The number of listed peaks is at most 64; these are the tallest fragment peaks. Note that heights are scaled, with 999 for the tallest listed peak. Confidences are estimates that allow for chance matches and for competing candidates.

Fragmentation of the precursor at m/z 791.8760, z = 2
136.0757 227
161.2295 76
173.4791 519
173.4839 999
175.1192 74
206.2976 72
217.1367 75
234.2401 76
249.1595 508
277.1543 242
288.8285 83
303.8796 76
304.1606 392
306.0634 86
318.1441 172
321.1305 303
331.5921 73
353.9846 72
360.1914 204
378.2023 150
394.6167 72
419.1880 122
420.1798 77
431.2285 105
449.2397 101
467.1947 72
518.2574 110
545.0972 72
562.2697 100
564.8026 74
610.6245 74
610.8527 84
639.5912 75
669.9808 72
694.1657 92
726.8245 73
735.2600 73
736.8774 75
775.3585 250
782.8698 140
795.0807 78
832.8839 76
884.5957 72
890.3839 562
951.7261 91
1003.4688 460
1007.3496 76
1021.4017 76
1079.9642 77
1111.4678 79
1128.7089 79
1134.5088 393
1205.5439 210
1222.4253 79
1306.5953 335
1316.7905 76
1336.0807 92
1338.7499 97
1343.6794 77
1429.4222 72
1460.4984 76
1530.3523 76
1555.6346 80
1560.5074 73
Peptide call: IYTAMIDEQVDER, near certain
Elemental formula: C67H107N17O25S
Monoisotopic mass: 1581.7345 Da
Error: +1.9 ppm
Share of listed intensity explained: 49%
Bond coverage: 10 of 12
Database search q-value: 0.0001
Source protein: uracil phosphoribosyltransferase (CHLRE_11g467778v5, A0A2K3D7Z5)
Position in protein: 231-243
Species: Chlamydomonas reinhardtii
Precursor neutral mass: 1581.737 Da
Residues the ladder does not order: I1-Y2, E8-Q9
Peaks accounted for: 136.0757: imm(Y), 175.1192: y1, 249.1595: a2, 277.1543: b2, 304.1606: y2, 360.1914: b3-H2O, 378.2023: b3, 419.1880: y3, 431.2285: b4-H2O, 449.2397: b4, 467.1947: int. YTAM, 518.2574: y4, 562.2697: b5-H2O, 726.8245: y12-NH3^2+, 775.3585: y6, 782.8698: prec-H2O^2+, 890.3839: y7, 1003.4688: y8, 1134.5088: y9, 1205.5439: y10, 1306.5953: y11

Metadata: Source species: Chlamydomonas reinhardtii. Soluble secretome of mating Chlamydomonas reinhardtii gametes (plus and minus mixed) was analysed to find proteases and cleaved extracellular matrix proteins such as pherophorins. Proteins were fractionated by SDS-PAGE gel slices and identified by LC-MS/MS. Runs are replicate secretome preparations without a comparison between conditions. Conditions of this sample: material: soluble secretome of mating gametes; extract: SDS-PAGE gel slice, tryptic digest. Protein digestion was performed with trypsin. Note that the data were acquired on Orbitrap Fusion with HCD fragmentation.